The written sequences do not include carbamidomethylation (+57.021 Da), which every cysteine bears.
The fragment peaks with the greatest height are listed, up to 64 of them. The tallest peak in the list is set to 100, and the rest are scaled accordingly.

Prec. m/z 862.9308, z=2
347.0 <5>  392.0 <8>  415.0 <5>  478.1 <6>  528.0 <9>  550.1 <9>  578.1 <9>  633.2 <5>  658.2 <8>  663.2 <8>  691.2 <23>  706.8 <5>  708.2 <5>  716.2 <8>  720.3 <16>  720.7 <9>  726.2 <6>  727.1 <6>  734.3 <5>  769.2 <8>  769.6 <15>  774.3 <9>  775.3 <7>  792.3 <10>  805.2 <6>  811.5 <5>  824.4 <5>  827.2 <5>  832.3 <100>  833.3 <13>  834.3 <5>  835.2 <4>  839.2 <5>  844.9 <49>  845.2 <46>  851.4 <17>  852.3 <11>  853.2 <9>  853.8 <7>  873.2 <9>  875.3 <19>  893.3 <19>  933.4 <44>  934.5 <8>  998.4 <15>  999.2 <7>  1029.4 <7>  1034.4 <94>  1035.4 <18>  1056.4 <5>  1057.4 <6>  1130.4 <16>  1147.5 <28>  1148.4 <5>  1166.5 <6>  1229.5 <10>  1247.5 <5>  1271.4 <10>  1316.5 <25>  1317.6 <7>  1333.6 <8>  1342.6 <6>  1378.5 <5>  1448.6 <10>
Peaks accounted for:
mz,ion
347.0,y3
392.0,b3
478.1,y4
550.1,a4
578.1,b4
658.2,y12-H2O²⁺
663.2,a5
691.2,b5
774.3,b6-H2O
792.3,b6
832.3,y8
833.3,y8+i
853.8,precursor-H2O²⁺
875.3,b7-H2O
893.3,b7
933.4,y9
934.5,y9+i
1034.4,y10
1035.4,y10+i
1130.4,y11-NH3
1147.5,y11
1229.5,b11-H2O
1247.5,b11
1316.5,y12-NH3
1317.6,y12-NH3+i
1333.6,y12
1378.5,b12
1448.6,y13
First choice: LYDWLTTPEGAMVTK
Probability correct: 99%
Molecular formula: C79H121N17O24S | Calculated monoisotopic mass: 1723.8491 Da | Precursor error: -1.2 ppm | Explained intensity: 60% | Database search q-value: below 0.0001 | Stretches of unproven order: L1-Y2, P8-A11, V13-K15

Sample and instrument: Sample species: Rhizobium cf. leguminosarum. Experimental condition: material: whole cell lysate; treatment: sulfoquinovose. The digest was prepared with trypsin. Mass spectrometer LTQ Orbitrap Elite, fragmentation CID. Fragment tolerance: 0.5 m/z.